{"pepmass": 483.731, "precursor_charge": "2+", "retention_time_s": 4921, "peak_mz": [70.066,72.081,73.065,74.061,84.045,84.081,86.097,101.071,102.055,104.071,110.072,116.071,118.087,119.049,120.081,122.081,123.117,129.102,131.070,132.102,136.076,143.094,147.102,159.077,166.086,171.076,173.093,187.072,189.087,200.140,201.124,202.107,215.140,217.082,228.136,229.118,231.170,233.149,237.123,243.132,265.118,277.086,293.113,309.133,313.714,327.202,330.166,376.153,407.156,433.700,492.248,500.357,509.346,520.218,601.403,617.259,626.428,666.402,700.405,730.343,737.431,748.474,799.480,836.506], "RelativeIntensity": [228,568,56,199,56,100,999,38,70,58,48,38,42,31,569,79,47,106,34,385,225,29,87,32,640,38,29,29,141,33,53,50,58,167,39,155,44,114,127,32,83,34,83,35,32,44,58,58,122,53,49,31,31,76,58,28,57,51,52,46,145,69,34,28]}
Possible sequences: {"M[+15.9949]EVSGPLAF": "70%"}
Marked peaks:
86.097  Imm-L/I
166.086  y1
120.081  Imm-F
72.081  Imm-V
70.066  Imm-P
229.118  EV internal
237.123  y2
102.055  Imm-E
376.153  b3
84.045  Imm-E-H2O
201.124  EV-CO internal
730.343  b7
277.086  b2
617.259  b6

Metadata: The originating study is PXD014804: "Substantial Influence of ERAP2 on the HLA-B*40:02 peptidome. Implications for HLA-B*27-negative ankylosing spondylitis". Sample source (organism): Homo sapiens. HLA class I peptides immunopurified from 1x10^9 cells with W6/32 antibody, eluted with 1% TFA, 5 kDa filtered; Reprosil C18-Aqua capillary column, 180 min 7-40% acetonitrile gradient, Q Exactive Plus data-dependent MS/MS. Experimental condition: strain: HMy2.C1R transfected with HLA-B*40:02; material: B lymphoblastoid cells; extract: HLA class I-bound peptides (W6/32 immunoaffinity, acid elution). Sample preparation did not include digestion with a protease. Fragmentation was carried out by HCD.